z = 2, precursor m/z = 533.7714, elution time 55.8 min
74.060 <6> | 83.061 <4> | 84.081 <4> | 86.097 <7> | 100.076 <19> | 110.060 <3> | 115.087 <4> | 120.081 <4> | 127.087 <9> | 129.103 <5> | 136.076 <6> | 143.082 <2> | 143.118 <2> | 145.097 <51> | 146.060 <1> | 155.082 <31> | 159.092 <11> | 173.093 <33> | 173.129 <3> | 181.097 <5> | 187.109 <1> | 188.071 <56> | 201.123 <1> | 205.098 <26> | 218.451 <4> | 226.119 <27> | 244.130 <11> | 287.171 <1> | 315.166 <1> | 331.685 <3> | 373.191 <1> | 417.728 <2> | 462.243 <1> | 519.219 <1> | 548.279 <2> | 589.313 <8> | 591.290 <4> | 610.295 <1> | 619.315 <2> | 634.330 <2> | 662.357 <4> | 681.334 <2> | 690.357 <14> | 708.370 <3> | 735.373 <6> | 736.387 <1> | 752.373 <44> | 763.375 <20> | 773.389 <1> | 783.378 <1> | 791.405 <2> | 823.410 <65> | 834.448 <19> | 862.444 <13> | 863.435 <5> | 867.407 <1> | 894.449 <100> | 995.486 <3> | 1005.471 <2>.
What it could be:
- ATAAYREVW - very high
Chemical formula: C49H71N13O14
Calculated mass: 1065.5243 Da
Explained intensity: 72%
Bond coverage: 7 of 8
Species: Homo sapiens
Order taken from the database: A1-T2
Labelled peaks: 74.060: Imm-T, 115.087: internal AA-CO, 136.076: Imm-Y, 143.082: internal AA, 145.097: a2, 155.082: b2-H2O, 159.092: Imm-W, 173.093: b2, 205.098: y1, 226.119: b3-H2O, 244.130: b3, 287.171: a4, 315.166: b4, 548.279: internal YREV, 589.313: y4, 634.330: b6, 752.373: y5, 763.375: b7, 823.410: y6, 834.448: a8, 862.444: b8, 894.449: y7

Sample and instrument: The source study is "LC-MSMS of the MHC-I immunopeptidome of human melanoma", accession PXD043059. The material is from Homo sapiens. Which protease was used? None; the peptides were measured undigested. What were the spectra measured on? orbitrap.